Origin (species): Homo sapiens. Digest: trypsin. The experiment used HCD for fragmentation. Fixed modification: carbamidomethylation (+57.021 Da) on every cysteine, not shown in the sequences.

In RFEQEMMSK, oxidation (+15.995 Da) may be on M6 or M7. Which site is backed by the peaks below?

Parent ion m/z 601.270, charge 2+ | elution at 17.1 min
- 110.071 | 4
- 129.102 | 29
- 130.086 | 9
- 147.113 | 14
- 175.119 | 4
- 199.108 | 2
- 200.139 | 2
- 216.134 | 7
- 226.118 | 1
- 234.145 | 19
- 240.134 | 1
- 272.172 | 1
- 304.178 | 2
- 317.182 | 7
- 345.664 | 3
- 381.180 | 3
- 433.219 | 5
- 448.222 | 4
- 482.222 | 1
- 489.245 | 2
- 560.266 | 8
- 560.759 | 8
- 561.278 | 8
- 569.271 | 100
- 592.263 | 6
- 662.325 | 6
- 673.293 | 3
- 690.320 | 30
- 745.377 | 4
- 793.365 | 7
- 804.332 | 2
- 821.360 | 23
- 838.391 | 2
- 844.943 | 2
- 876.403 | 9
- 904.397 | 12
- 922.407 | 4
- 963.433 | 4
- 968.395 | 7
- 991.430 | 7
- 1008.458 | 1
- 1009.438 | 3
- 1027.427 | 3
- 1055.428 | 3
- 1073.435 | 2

The modification is placed on M7, which gives RFEQEMM[+15.9949]SK. Judged by y3 at 381.180 and b6 at 821.360, the fit is to M7 and not to M6.

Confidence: 99%
Annotated peaks: 129.102 (y1-H2O), 130.086 (y1-NH3), 147.113 (y1), 216.134 (y2-H2O), 234.145 (y2), 304.178 (b2), 317.182 (y3-CH4SO), 345.664 (b5^2+), 381.180 (y3), 433.219 (b3), 448.222 (y4-CH4SO), 561.278 (b4), 569.271 (parent-CH4SO^2+), 592.263 (parent-H2O^2+), 662.325 (a5), 673.293 (b5-NH3), 690.320 (b5), 793.365 (a6), 804.332 (b6-NH3), 821.360 (b6), 904.397 (b7-CH4SO), 968.395 (b7), 991.430 (b8-CH4SO), 1027.427 (y8-H2O), 1055.428 (b8)